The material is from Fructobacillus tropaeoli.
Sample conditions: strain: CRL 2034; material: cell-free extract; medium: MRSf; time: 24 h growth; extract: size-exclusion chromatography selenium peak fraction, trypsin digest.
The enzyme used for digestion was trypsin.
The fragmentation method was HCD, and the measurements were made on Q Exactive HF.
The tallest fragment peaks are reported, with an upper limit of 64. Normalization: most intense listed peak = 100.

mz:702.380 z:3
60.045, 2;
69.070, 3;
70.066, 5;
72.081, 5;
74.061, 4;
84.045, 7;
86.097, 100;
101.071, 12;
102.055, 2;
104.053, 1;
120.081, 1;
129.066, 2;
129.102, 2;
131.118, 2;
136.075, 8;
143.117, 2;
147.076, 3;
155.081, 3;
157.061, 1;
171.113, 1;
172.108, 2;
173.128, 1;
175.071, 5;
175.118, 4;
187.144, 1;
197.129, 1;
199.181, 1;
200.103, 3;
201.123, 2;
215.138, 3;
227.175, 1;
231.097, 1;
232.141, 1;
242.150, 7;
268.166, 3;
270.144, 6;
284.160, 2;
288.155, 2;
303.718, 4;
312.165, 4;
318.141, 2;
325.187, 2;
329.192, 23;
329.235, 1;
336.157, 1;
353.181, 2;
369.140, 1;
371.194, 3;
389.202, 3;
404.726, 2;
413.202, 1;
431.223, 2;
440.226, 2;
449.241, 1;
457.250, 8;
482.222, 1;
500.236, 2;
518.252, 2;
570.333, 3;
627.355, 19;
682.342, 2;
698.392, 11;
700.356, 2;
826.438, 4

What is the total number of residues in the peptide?
Peptide length = 20 residues.

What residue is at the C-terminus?
That is arginine (R).

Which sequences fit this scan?
SSLTESLYATLIQAGIQPGR
Confidence in the match: 99%
Next best: n/a

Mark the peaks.
60.045 = a(1), 70.066 = immonium P, 74.061 = immonium T, 84.045 = immonium E-18, 86.097 = immonium L/I, 101.071 = immonium Q, 102.055 = immonium E, 129.066 = internal-AG, 136.075 = immonium Y, 143.117 = internal-GI-28, 147.076 = a(2), 155.081 = internal-PG, 157.061 = b(2)-18, 171.113 = internal-GI, 172.108 = internal-QA-28, 173.128 = internal-SL-28, 175.071 = b(2), 175.118 = y(1), 187.144 = internal-LT-28, 197.129 = internal-LT-18, 199.181 = internal-LI-28, 200.103 = internal-QA, 201.123 = internal-SL, 215.138 = internal-LT, 227.175 = internal-LI, 231.097 = internal-TE, 232.141 = y(2), 242.150 = internal-IQ, 270.144 = b(3)-18, 288.155 = b(3), 312.165 = y(3)-17, 318.141 = internal-YAT-18, 329.192 = y(3), 336.157 = internal-YAT, 371.194 = b(4)-18, 389.202 = b(4), 440.226 = y(4)-17, 449.241 = internal-LYAT, 457.250 = y(4), 500.236 = b(5)-18, 570.333 = y(5), 627.355 = y(6), 698.392 = y(7), 700.356 = b(7)-18

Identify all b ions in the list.
b2, b3 and b4.